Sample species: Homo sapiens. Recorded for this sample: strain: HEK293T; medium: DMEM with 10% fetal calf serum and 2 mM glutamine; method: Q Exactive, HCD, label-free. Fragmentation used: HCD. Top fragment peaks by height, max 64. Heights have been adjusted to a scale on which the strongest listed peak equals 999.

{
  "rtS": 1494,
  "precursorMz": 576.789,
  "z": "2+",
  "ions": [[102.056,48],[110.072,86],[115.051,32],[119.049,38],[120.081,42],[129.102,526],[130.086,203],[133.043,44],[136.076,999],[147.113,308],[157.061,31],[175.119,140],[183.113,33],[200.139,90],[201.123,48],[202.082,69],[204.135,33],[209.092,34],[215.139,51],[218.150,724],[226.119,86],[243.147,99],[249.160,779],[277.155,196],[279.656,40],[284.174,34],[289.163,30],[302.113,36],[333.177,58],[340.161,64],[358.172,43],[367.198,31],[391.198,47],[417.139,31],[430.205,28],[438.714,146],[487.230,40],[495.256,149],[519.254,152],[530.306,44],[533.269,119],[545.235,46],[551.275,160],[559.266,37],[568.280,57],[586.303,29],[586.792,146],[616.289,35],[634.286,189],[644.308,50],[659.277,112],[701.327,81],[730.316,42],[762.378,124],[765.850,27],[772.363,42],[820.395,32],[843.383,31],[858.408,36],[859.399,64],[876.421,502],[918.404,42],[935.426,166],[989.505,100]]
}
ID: YLNKN[Deamidated]WDAK
Est. probability: 99%
PTMs: deamidation on N5
Formula: C53H77N13O16
Monoisotopic mass: 1151.5611 Da
Backbone bonds with an ion: 8 of 8
Protein: Prolyl hydroxylase EGLN3 (EGLN3, Q9H6Z9)
Location: 151-159
What each peak is: y1-H2O 129.102, y1-NH3 130.086, imm Y 136.076, y1 147.113, y2-H2O 200.139, y2-NH3 201.123, y2 218.150, int. NK 243.147, a2 249.160, b2 277.155, int. N[Deamidated]W 302.113, y3 333.177, int. NKN[Deamidated] 358.172, b3 391.198, int. N[Deamidated]WD 417.139, y7-NH3++ 430.205, y7++ 438.714, y8++ 495.256, y4 519.254, int. KN[Deamidated]WD 545.235, p-NH3++ 568.280, y5 634.286, y6 762.378, b6 820.395, y7-H2O 858.408, y7-NH3 859.399, y7 876.421, b7-NH3 918.404, b7 935.426, y8 989.505